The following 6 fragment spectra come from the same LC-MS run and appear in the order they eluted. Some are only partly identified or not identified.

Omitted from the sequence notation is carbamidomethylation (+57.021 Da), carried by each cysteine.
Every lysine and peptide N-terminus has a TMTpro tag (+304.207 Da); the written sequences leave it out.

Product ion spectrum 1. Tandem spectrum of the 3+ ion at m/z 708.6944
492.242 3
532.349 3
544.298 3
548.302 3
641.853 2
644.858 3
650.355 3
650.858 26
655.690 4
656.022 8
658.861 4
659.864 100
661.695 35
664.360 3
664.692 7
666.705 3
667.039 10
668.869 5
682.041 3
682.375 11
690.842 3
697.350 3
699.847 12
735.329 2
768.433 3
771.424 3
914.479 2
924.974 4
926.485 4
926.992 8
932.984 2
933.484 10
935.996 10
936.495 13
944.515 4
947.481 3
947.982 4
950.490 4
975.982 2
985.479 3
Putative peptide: KRTS[Phospho]NNNETSER
ID confidence: moderate, 65%
Next best: KRT[Phospho]SNNNETSER (very low, 25%)
Positional isomers that this scan does not fully resolve.
Identified fragments for the leading candidate: 492.242 [y4], 735.329 [y6], 532.349 [b4-H3PO4++], 926.485 [b11-H3PO4++], 926.992 [b11-H3PO4++ iso1]

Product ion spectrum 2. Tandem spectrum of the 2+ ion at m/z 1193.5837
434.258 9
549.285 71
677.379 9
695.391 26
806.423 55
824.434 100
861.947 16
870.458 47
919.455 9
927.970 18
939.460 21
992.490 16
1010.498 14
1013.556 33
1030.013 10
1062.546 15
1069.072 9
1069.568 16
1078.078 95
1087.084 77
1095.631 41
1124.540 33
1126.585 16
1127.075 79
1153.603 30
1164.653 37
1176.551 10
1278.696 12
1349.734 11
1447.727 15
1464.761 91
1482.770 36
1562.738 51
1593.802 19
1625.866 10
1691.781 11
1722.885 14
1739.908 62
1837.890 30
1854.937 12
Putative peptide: EDNKS[Phospho]NADEKED
ID confidence: very high, 99%
Theoretical neutral mass: 2385.1519 Da | Matched intensity: 81% | Cleavages seen: 10 of 11
Identified fragments: 695.391 [y3], 824.434 [y4], 939.460 [y5], 1010.498 [y6], 1124.540 [y7], 1837.890 [y10], 919.455 [y10++], 434.258 [b1], 549.285 [b2], 1095.631 [b4], 1562.738 [b8], 1691.781 [b9], 1062.546 [b10++], 1127.075 [b11++], 677.379 [y3-H2O], 806.423 [y4-H2O], 992.490 [y6-H2O], 1625.866 [y9-H3PO4], 1739.908 [y10-H3PO4], 870.458 [y10-H3PO4++], 1854.937 [y11-H3PO4], 927.970 [y11-H3PO4++], 1164.653 [b5-H3PO4], 1278.696 [b6-H3PO4], 1349.734 [b7-H3PO4], 1464.761 [b8-H3PO4], 1593.802 [b9-H3PO4], 1013.556 [b10-H3PO4++], 1078.078 [b11-H3PO4++]

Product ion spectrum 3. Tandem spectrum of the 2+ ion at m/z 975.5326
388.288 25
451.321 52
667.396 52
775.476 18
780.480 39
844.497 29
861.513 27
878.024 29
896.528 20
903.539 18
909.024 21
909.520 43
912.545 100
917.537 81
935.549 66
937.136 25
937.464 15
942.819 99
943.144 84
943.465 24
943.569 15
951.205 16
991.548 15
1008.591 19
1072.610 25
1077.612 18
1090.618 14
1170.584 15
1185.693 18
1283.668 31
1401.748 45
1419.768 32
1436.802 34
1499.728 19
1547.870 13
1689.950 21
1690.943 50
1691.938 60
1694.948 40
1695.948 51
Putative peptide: NLSRS[Phospho]VEISEK
ID confidence: high, 95%
Theoretical neutral mass: 1949.0480 Da | Matched intensity: 26% | Cleavages seen: 6 of 10
Identified fragments: 451.321 [y1], 667.396 [y3], 780.480 [y4], 909.520 [y5], 1008.591 [y6], 775.476 [b4], 1170.584 [b7], 1283.668 [b8], 1077.612 [y7-H3PO4], 844.497 [b5-H3PO4], 943.569 [b6-H3PO4], 1072.610 [b7-H3PO4], 1185.693 [b8-H3PO4]

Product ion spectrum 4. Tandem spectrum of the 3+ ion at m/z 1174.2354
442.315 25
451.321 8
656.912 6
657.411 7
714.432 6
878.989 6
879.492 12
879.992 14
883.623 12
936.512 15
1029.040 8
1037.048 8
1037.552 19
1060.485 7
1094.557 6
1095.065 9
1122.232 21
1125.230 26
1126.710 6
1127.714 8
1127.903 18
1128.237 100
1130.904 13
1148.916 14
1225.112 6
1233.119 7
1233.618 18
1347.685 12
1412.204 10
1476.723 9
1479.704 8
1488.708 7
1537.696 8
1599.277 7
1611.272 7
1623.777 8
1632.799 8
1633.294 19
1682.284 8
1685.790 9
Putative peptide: TSEENINYNS[Phospho]NNSNENSVQDKK
ID confidence: very low, 20%
Next best: TS[Phospho]EENINYNSNNSNENSVQDKK (very low, 15%); T[Phospho]SEENINYNSNNSNENSVQDKK (very low, 5%); TSEENINYNSNNS[Phospho]NENSVQDKK (very low, 5%)
Positional isomers that this scan does not fully resolve.
Identified fragments for the leading candidate: 451.321 [y1], 883.623 [y2], 442.315 [y2++], 1126.710 [y4], 656.912 [y6++], 878.989 [y10++], 657.411 [y6++ iso1], 879.492 [y10++ iso1], 879.992 [y10++ iso2], 1127.714 [y4 iso1]

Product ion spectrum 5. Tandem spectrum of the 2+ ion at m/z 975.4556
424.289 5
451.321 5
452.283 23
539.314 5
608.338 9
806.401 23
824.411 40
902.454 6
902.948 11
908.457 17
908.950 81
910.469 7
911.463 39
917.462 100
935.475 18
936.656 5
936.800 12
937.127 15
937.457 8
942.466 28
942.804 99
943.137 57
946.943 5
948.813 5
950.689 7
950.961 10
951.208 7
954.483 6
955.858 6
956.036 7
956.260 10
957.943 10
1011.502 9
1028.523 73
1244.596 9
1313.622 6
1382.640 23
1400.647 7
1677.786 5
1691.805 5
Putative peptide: FSS[Phospho]TDGNNNNIINR
ID confidence: high, 85%
Theoretical neutral mass: 1948.8965 Da | Matched intensity: 24% | Cleavages seen: 4 of 13
Identified fragments: 1028.523 [y9], 1244.596 [y11], 452.283 [b1], 539.314 [b2], 954.483 [y8-NH3], 1011.502 [y9-NH3], 1313.622 [y12-H3PO4], 1400.647 [y13-H3PO4], 608.338 [b3-H3PO4], 824.411 [b5-H3PO4], 1677.786 [b13-H3PO4], 424.289 [a1]

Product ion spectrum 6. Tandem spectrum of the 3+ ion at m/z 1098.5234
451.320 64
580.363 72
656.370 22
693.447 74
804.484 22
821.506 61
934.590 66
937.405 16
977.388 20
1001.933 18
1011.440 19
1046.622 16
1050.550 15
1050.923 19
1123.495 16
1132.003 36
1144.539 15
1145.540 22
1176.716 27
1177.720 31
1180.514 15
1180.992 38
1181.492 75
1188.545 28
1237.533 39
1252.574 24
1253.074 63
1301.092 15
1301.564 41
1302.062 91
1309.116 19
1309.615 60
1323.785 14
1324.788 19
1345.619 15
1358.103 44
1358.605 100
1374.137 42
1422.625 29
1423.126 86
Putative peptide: HVDQMNDAES[Phospho]EDNTFLELQLEK
ID confidence: low, 55%
Next best: HVDQMNDAESEDNT[Phospho]FLELQLEK (very low, 35%)
Positional isomers that this scan does not fully resolve.
Identified fragments for the leading candidate: 451.320 [y1], 580.363 [y2], 693.447 [y3], 821.506 [y4], 934.590 [y5], 1176.716 [y7], 1323.785 [y8], 656.370 [b3], 1144.539 [b7], 804.484 [y4-NH3], 977.388 [b14-NH3++], 1050.923 [b15-NH3++], 1145.540 [b7 iso1], 1177.720 [y7 iso1], 1324.788 [y8 iso1]

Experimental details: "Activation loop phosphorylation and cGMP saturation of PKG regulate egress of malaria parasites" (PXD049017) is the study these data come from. The sample was taken from Plasmodium falciparum 3D7. Sample conditions: strain: 3D7; material: schizonts; treatment: compound 2 for 2 h then washout for 15 min; extract: phosphopeptides (SMOAC TiO2 and Fe-NTA), high pH reversed-phase fraction; tmt mix: PKG-GFP control, pkg T695A and pkg T695E lines (rapamycin treated), 3 biological x 2 technical replicates; fraction: 4. Peptides were produced with trypsin as the protease. For these measurements the instrument was Orbitrap Eclipse and fragmentation was done by CID.